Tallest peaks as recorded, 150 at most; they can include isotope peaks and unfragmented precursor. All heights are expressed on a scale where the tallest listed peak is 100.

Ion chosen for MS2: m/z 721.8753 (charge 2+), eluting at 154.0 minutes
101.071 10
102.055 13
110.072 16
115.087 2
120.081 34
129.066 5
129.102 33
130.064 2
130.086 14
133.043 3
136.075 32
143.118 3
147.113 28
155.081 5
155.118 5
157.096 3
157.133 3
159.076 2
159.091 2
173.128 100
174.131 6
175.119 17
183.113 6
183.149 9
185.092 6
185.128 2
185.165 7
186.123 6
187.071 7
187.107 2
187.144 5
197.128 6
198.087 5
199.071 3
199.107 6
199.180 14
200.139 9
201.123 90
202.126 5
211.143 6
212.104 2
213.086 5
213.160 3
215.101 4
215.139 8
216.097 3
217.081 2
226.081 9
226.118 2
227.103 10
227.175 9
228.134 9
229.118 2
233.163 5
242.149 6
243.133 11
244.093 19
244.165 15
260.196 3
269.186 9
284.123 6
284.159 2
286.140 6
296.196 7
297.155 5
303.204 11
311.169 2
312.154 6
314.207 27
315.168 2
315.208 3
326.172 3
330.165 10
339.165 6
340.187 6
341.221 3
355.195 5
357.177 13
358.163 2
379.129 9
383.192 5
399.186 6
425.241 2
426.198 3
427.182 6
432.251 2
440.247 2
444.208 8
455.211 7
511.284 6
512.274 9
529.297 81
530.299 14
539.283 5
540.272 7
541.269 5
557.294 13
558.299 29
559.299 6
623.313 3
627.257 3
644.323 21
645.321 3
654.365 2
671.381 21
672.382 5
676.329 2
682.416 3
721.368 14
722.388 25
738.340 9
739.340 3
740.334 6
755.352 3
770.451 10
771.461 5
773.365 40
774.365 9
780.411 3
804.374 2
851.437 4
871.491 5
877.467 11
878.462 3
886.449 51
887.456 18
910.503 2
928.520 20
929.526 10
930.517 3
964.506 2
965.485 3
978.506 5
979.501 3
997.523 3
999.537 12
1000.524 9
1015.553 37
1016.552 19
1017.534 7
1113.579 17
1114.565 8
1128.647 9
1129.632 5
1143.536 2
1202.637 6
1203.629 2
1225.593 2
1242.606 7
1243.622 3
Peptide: SLENLLEDPEGVK (high)
Calculated mass: 1441.7300 Da
Share of listed intensity explained: 56%
Cleavages seen: 10 of 12
Precursor neutral mass: 1441.736 Da
Ions assigned:
immonium E	102.055
y1-H2O	129.102
y1-NH3	130.086
y1	147.113
int(GV)	157.096
int(EG-CO)	159.076
a2	173.128
a2 iso1	174.131
b2-H2O	183.113
int(DP-CO)	185.092
int(EG)	187.071
int(PE-CO)	199.107
int(LL-CO)	199.180
int(NL-CO)	200.139
b2	201.123
b2 iso1	202.126
int(DP)	213.086
int(LE-CO)	215.139
int(EN-CO)	216.097
int(EN-H2O)	226.081
int(PE)	227.103
int(LL)	227.175
int(NL)	228.134
int(LE)	243.133
int(EN)	244.093
int(PEG)	284.123
int(EGV)	286.140
y3	303.204
b3-H2O	312.154
b3	330.165
int(LEN-H2O)	339.165
int(LEN)	357.177
int(LED)	358.163
int(PEGV)	383.192
b4-H2O	426.198
b4-NH3	427.182
y4	432.251
b4	444.208
int(LEDP)	455.211
y5-H2O	511.284
y5-NH3	512.274
y5	529.297
y5 iso1	530.299
b5-H2O	539.283
b5-NH3	540.272
b5	557.294
y6	644.323
y6 iso1	645.321
y7-H2O	755.352
y7	773.365
y7 iso1	774.365
y8	886.449
y8 iso1	887.456
y9	999.537
y10	1113.579
y11-NH3	1225.593
y11	1242.606

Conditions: Sample: Homo sapiens. Recorded for this sample: material: cell line; strain: OVSAHO. Fragmentation type: HCD.